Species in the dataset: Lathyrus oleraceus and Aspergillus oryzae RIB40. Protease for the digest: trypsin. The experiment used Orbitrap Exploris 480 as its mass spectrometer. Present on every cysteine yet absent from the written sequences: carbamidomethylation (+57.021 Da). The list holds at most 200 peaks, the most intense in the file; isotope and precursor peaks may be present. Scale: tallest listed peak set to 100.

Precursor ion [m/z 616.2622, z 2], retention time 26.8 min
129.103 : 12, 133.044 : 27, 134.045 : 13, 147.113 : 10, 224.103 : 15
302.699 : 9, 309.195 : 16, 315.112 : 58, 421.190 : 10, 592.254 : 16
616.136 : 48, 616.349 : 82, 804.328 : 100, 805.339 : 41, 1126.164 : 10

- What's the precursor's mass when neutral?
  That works out to 1230.510 Da: (m/z − 1.00728) × 2.

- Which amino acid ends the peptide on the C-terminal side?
  Residue: lysine (K).

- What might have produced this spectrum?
  1. GPCIPDGNCNK (prob. 99%)

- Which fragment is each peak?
  m/z 147.113: y_1
m/z 421.190: y_3
m/z 592.254: y_5
m/z 804.328: y_7
m/z 315.112: b_3
m/z 129.103: y_1-H2O
m/z 133.044: immonium C(cam)
m/z 805.339: y_7 13C

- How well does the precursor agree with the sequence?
  Using the theoretical m/z of 616.2633, one obtains an error of -1.9 ppm.

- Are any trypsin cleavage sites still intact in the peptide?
  None present.

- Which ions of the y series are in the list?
  y1, y3, y5 and y7.

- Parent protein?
  Defensin-2 (P81930, Pisum sativum), residues 12 to 22.